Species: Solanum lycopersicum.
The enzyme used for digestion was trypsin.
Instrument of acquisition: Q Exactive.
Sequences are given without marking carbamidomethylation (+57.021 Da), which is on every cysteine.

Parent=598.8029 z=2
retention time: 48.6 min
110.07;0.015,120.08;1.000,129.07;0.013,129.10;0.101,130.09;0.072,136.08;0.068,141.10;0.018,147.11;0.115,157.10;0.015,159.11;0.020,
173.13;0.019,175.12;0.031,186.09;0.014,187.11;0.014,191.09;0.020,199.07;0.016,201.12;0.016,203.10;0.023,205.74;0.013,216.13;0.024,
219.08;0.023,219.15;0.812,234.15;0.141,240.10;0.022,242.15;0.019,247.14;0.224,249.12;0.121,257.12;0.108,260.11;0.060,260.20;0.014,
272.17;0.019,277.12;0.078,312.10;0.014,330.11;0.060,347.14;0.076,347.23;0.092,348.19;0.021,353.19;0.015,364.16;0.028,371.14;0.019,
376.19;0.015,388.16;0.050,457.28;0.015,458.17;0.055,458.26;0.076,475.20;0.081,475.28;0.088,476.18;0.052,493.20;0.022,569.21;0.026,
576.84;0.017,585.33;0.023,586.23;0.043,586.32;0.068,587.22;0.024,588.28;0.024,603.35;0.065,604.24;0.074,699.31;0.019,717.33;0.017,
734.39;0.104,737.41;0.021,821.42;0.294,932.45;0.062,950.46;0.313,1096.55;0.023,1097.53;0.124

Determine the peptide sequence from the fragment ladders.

The precursor m/z of 598.8029 at charge 2+ translates to a neutral mass of 1195.591 Da.

y series read C-terminus first; origin at water plus a proton (19.018):
y1 147.11: +128.09 = K
y2 234.15: +87.04 = S
y3 347.23: +113.08 = L/I
y4 475.28: +128.05 = Q
y5 603.35: +128.07 = Q
y6 734.39: +131.04 = M
y7 821.42: +87.03 = S
y8 950.46: +129.04 = E
y9 1097.53: +147.07 = F
Going from the last y ion to the whole peptide (MH+): 99.07 = V

b series (read from the N-terminus; start 1.007, a proton):
b2 247.14: +246.13 = a gap (could be F + V, in either order)
b3 376.19: +129.05 = E

The peptide comes out as VFESMQQISK, calculated mass 1195.591 Da. These steps cannot tell L from I.

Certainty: 0.99
Labelled peaks: imm(F) at 120.08, a2 at 219.15, y8 at 950.46, y7 at 821.42, b2 at 247.14, y2 at 234.15, y9 at 1097.53, internal FE-CO at 249.12, y1 at 147.11, internal QQ at 257.12, y6 at 734.39, y1-H2O at 129.10, y3 at 347.23, y4 at 475.28, internal SMQQ at 475.20, internal FE at 277.12, y4-NH3 at 458.26, internal SMQ at 347.14, y1-NH3 at 130.09, y5-NH3 at 586.32, y5 at 603.35, y8-H2O at 932.45, internal MQ at 260.11, internal ESMQ at 476.18, internal MQQ at 388.16, y2-H2O at 216.13, internal SM at 219.08, y5-H2O at 585.33, a3 at 348.19, internal SM-CO at 191.09, internal IS-CO at 173.13, internal QI at 242.15, internal IS at 201.12, y4-H2O at 457.28, b3 at 376.19